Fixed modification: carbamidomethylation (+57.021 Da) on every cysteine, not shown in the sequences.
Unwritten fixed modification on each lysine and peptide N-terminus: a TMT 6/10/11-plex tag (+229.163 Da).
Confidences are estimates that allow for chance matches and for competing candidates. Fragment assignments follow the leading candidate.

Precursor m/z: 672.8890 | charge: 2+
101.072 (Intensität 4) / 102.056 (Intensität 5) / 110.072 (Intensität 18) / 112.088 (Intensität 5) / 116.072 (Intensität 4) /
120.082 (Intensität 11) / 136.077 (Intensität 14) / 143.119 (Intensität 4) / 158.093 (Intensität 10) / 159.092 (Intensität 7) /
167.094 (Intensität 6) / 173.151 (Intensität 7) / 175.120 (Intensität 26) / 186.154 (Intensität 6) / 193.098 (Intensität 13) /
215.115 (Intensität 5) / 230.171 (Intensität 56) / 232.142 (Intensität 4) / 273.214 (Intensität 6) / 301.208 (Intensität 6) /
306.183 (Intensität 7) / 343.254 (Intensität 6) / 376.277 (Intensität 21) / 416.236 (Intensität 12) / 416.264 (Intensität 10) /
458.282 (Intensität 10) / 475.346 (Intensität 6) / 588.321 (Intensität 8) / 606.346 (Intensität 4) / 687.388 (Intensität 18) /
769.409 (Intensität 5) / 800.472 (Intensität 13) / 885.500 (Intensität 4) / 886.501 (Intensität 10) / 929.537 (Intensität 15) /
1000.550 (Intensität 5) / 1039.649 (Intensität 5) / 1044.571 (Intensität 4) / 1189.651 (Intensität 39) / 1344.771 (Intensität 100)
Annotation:
102.056 immonium E
112.088 immonium R-NH3
158.093 y1-NH3
175.120 y1
215.115 y2-NH3
230.171 intact tag
232.142 y2
273.214 a1
301.208 b1
416.236 b2
416.264 y4
588.321 b4
687.388 b5
800.472 b6
929.537 y9
1000.550 b8
1044.571 y10
1344.771 precursor
Sequence: ADATVLEALGR
Probability correct: 0.99
Not ruled out: none close
Mods: only the fixed ones
Calculated monoisotopic mass: 1343.7612 Da
Backbone bonds with an ion: 9 of 10
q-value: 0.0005
Organism: Cupriavidus necator
Residues whose order the peaks leave open: A3-T4

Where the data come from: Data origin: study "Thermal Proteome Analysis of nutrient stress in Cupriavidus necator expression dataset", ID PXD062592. The sample comes from Cupriavidus necator H16. The sample: strain: H16; material: cells. Peptides were produced with trypsin as the protease. For these measurements the instrument was Q Exactive. Charge deconvolution was applied to those fragments whose charge was readable.